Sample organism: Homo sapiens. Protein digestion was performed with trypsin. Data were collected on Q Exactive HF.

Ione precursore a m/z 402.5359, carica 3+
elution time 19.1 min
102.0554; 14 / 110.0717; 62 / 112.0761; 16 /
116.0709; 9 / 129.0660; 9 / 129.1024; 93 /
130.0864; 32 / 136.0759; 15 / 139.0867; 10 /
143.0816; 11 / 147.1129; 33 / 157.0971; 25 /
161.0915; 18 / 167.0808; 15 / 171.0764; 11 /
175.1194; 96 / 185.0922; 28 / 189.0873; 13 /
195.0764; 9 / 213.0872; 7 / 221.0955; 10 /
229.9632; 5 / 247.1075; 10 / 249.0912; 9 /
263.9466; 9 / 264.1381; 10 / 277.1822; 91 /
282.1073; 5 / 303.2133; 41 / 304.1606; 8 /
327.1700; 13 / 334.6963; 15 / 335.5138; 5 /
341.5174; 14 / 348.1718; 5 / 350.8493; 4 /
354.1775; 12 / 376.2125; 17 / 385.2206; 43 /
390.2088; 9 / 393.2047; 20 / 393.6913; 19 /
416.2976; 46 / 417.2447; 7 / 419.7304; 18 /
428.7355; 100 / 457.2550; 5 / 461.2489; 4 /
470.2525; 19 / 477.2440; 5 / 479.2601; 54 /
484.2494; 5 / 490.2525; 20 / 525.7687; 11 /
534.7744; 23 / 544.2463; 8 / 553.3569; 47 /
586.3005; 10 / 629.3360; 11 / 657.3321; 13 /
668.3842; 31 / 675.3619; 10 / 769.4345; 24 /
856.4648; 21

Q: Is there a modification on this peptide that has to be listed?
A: Yes, it is modified: oxidation on M1.

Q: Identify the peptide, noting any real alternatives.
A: M[Oxidation]TTSTDHLKR (confident, 99%)

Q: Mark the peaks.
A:
  175.1194 y1 +R
  303.2133 y2 +K
  416.2976 y3 +L
  553.3569 y4 +H
  277.1822 y4^2+
  668.3842 y5 +D
  334.6963 y5^2+
  769.4345 y6 +T
  385.2206 y6^2+
  856.4648 y7 +S
  428.7355 y7^2+
  479.2601 y8^2+ +T
  249.0912 b2 +M[Oxidation]T
  376.2125 y6-H2O^2+
  419.7304 y7-H2O^2+
  470.2525 y8-H2O^2+
  185.0922 b2-CH4SO
  221.0955 a2
  161.0915 int. TS-CO
  171.0764 int. TS-H2O
  189.0873 int. TS
  110.0717 immonium H

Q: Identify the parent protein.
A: Integrin alpha-1 (ITGA1, P56199), residues 1047 to 1056.

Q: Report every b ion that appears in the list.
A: b2.